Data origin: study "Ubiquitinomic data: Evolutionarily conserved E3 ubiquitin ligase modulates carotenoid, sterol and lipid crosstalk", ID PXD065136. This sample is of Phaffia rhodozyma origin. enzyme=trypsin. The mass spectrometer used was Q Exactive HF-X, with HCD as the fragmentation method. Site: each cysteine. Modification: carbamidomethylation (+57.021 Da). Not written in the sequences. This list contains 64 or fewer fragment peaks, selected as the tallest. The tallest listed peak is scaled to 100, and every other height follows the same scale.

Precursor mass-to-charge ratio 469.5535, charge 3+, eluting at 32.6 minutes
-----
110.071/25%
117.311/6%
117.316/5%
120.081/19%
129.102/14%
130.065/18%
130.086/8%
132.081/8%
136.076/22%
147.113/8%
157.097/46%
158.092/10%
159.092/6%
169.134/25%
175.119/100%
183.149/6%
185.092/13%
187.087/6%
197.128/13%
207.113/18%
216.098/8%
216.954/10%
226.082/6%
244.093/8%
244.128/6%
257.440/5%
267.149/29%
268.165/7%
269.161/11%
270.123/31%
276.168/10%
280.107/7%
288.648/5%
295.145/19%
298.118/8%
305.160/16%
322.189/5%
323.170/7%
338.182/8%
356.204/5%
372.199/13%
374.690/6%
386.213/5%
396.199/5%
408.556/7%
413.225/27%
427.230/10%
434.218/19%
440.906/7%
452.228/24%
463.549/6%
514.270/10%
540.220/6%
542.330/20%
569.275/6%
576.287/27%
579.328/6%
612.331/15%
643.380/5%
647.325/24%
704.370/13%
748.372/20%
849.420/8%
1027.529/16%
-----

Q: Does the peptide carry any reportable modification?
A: None to report.

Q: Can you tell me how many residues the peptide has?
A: It has 11 residues.

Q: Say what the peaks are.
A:
y1 +R: 175.119
y2 +T: 276.168
y3 +H: 413.225
y3²⁺: 207.113
y4 +Y: 576.287
y4²⁺: 288.648
y5 +A: 647.325
y6 +T: 748.372
y6²⁺: 374.690
y7 +T: 849.420
y1-NH3: 158.092
y3-NH3: 396.199
b2-NH3: 298.118
b4-H2O: 540.220
precursor-H2O³⁺: 463.549
Imm-H: 110.071
Imm-Y: 136.076
Imm-W: 159.092

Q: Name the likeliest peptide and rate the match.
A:
1. QWNETTAYHTR	very strong

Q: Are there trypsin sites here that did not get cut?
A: No site was missed.

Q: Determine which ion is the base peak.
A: m/z 175.119 is due to y1, that is, the last residue (R), charge 1+.

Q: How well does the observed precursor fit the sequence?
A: Calculation gives m/z 469.5531, hence an error of +0.8 ppm.

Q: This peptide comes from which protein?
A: Alpha-1,4 glucan phosphorylase (A0A0F7ST63), residues 123 to 133.